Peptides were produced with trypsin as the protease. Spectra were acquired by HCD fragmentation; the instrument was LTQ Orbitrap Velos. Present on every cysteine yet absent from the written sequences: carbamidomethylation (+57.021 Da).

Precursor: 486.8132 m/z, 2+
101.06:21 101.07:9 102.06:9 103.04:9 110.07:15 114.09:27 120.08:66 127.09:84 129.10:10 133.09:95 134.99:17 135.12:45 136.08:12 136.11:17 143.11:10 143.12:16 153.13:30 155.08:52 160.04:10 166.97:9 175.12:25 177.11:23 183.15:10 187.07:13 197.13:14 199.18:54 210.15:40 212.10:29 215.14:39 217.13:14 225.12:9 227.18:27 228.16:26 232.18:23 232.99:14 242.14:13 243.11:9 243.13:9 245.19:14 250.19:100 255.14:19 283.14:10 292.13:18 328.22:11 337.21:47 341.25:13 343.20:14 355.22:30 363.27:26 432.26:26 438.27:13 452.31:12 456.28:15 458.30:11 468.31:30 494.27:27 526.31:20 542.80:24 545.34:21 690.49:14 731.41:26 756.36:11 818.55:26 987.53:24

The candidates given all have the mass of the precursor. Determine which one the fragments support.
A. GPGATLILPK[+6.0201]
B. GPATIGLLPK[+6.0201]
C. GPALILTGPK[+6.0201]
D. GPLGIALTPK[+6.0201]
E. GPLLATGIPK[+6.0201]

A
Totals of matched b and y ions: 9 for A, 6 for B, 5 for C, 6 for D and 6 for E.

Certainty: 99%
Peaks accounted for:
| m/z | ion |
|---|---|
| 153.13 | y1+ +K[+6.0201] |
| 250.19 | y2+ +P |
| 363.27 | y3+ +L |
| 690.49 | y6+ +TLI |
| 818.55 | y8+ +GA |
| 458.30 | y9++ +P |
| 155.08 | b2+ +GP |
| 212.10 | b3+ +G |
| 283.14 | b4+ +A |
| 135.12 | y1-H2O+ |
| 136.11 | y1-NH3+ |
| 232.18 | y2-H2O+ |
| 127.09 | a2+ |
| 255.14 | a4+ |
| 328.22 | int TLI |
| 343.20 | int GATL |